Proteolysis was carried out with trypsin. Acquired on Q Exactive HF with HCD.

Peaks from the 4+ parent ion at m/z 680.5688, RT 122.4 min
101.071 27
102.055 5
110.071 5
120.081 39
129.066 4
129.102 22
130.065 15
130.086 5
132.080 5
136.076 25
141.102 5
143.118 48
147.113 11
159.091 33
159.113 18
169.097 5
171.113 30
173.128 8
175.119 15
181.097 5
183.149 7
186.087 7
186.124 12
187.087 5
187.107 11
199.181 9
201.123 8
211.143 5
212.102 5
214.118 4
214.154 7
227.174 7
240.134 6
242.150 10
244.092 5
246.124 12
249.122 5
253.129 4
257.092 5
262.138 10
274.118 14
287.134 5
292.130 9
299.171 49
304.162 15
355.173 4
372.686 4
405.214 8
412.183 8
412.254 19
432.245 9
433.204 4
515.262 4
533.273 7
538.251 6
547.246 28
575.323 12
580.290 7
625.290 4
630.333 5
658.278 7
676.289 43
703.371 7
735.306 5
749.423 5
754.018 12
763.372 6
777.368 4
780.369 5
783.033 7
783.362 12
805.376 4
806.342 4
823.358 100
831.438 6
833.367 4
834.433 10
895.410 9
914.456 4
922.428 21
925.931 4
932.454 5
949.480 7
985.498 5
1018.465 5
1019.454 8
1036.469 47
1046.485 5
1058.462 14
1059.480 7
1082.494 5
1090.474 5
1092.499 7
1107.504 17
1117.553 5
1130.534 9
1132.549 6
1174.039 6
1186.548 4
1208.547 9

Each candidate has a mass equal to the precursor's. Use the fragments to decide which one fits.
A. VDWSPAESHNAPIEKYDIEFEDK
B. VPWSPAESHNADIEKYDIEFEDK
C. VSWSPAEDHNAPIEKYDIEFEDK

Choose C, VSWSPAEDHNAPIEKYDIEFEDK.

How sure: 99%
Fragment assignments:
immonium E 102.055
immonium H 110.071
immonium F 120.081
y1-18 129.102
y1-17 130.086
immonium Y 136.076
y1 147.113
immonium W 159.091
a2 159.113
b2-18 169.097
y3-18^2+ 187.087
b2 187.107
y2 262.138
b3-18 355.173
y4 538.251
y19^3+ 754.018
y12^2+ 763.372
y6 780.369
y20^3+ 783.033
y20^3+ isotope 783.362
y7 895.410
b18-17^2+ 1018.465
y17^2+ 1046.485
y8 1058.462
b19-18^2+ 1082.494
y19^2+ 1130.534
y20^2+ 1174.039
y9 1186.548
Probably mixed in: AVQLYQQTANVFENEER [z=3] - b2 171.113, y1 175.119, b3 299.171, y2 304.162, b4 412.254, y3 433.204, y4 547.246, b5 575.323, y5 676.289, y6 823.358, b7 831.438, y7 922.428, y8 1036.469, y9 1107.504, y10 1208.547